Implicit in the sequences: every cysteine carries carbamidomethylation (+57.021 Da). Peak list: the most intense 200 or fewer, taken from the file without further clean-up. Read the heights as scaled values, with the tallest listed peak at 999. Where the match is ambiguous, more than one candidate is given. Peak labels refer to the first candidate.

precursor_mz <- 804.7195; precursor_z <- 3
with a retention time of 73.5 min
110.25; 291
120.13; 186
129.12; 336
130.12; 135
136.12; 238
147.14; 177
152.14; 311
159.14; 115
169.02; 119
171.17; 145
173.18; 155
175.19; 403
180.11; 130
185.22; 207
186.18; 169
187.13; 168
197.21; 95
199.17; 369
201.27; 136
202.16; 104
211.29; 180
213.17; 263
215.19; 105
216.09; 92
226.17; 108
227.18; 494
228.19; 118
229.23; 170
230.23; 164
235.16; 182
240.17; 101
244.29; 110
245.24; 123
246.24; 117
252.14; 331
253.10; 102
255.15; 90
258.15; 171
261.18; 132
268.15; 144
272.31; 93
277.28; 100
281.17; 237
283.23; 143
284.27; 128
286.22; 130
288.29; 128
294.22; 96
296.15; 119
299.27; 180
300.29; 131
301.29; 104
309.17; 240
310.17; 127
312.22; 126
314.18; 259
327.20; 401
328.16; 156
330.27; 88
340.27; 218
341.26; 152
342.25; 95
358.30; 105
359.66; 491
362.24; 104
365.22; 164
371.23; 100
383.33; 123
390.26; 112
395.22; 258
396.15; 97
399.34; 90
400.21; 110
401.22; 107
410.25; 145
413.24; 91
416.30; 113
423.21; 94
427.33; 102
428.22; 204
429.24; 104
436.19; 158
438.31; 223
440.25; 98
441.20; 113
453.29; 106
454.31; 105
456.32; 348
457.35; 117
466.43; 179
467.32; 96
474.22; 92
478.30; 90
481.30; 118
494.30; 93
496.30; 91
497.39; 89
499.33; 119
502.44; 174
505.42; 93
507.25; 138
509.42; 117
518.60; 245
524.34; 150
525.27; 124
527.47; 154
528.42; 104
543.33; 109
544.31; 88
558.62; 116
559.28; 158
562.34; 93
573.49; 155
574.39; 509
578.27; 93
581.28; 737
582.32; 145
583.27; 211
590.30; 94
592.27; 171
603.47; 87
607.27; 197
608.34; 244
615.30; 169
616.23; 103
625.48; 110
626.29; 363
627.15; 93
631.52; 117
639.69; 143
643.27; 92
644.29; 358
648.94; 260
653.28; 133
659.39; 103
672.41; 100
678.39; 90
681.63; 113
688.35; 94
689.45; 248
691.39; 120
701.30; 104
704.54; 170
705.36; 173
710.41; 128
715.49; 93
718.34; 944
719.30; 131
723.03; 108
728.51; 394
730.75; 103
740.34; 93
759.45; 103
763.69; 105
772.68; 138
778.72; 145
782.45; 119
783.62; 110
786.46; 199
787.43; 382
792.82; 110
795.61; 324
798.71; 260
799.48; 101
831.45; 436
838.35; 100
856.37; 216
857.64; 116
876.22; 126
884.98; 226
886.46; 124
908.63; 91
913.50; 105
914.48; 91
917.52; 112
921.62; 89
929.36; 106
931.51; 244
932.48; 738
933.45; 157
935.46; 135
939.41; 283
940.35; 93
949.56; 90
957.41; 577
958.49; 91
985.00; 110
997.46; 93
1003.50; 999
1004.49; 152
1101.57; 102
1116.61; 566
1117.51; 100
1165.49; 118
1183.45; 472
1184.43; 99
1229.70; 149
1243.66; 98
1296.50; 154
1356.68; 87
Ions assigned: 120.13 is F immonium, 136.12 is Y immonium, 152.14 is a1, 175.19 is y1, 180.11 is b1, 309.17 is b2-H2O, 327.20 is b2, 359.66 is y6²⁺, 395.22 is y3, 396.15 is y3 isotope, 428.22 is a3, 456.32 is b3, 457.35 is b3 isotope, 524.34 is y4, 543.33 is b4, 581.28 is y5, 582.32 is y5 isotope, 592.27 is b10²⁺, 626.29 is b5-H2O, 627.15 is b5-H2O isotope, 644.29 is b5, 648.94 is b11²⁺, 705.36 is b12²⁺, 718.34 is y6, 719.30 is y6 isotope, 728.51 is y13²⁺, 831.45 is y7, 838.35 is b7-H2O, 856.37 is b7, 884.98 is y16²⁺, 932.48 is y8, 933.45 is y8 isotope, 935.46 is y17²⁺, 939.41 is b8-H2O, 940.35 is b8-H2O isotope, 957.41 is b8, 958.49 is b8 isotope, 1003.50 is y9, 1004.49 is y9 isotope, 1116.61 is y10, 1117.51 is y10 isotope, 1183.45 is b10, 1184.43 is b10 isotope, 1229.70 is y11, 1296.50 is b11
Candidate: [+42.0106]-HFESTPDTPEIIATIHGEGYR [leaning, 75%]
Neutral mass: 2411.137 Da

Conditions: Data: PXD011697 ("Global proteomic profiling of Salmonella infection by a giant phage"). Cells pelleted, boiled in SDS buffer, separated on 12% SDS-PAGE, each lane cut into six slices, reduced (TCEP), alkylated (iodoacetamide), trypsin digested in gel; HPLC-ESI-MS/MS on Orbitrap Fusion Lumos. The sample: organism: Salmonella enterica serovar Typhimurium; material: cells; medium: M9CA medium with glucose. Enzyme: trypsin. Measured on Orbitrap Fusion Lumos. Fragment tolerance: 0.5 m/z.